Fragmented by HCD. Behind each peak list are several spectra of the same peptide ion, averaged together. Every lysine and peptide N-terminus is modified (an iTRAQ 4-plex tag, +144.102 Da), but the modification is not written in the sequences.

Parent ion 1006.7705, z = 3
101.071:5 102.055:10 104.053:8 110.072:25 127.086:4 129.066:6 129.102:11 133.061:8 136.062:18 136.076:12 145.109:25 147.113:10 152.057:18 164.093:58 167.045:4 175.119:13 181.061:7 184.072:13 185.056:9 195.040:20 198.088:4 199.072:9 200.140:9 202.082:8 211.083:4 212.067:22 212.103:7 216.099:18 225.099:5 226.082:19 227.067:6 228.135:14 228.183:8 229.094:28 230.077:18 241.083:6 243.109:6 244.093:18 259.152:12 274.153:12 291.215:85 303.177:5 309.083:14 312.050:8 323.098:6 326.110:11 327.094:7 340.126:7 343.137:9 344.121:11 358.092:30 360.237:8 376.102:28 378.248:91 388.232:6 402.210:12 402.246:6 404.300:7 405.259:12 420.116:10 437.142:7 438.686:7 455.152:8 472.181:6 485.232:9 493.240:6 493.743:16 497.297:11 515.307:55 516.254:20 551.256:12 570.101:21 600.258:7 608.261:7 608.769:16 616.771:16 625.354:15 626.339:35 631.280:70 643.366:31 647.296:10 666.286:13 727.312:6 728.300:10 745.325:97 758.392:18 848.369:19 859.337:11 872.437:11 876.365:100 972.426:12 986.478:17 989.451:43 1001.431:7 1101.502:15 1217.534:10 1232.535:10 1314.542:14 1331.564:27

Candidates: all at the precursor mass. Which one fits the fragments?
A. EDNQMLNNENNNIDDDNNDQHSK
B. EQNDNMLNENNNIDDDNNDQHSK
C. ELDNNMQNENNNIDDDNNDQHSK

Answer: B

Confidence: high, 99%
Peak labels: 291.215 is y1, 378.248 is y2, 515.307 is y3, 643.366 is y4, 758.392 is y5, 872.437 is y6, 986.478 is y7, 493.743 is y7^2, 1101.502 is y8, 551.256 is y8^2, 608.769 is y9^2, 1331.564 is y10, 666.286 is y10^2, 274.153 is b1, 402.210 is b2, 516.254 is b3, 631.280 is b4, 745.325 is b5, 876.365 is b6, 989.451 is b7, 1232.535 is b9, 360.237 is y2-18, 497.297 is y3-18, 625.354 is y4-18, 626.339 is y4-17, 485.232 is y7-17^2, 600.258 is y9-17^2, 1314.542 is y10-17, 727.312 is b5-18, 728.300 is b5-17, 859.337 is b6-17, 972.426 is b7-17, 848.369 is a6, 200.140 is int(LN-28), 202.082 is int(ND-28), 216.099 is int(NE-28), 225.099 is int(HS), 226.082 is int(NE-18), 228.135 is int(LN), 229.094 is int(NN), 230.077 is int(ND), 243.109 is int(QN), 244.093 is int(NE), 343.137 is int(NNN), 344.121 is int(NDN), 472.181 is int(QNDN), 101.071 is Imm-Q, 102.055 is Imm-E, 104.053 is Imm-M, 110.072 is Imm-H, 145.109 is intact tag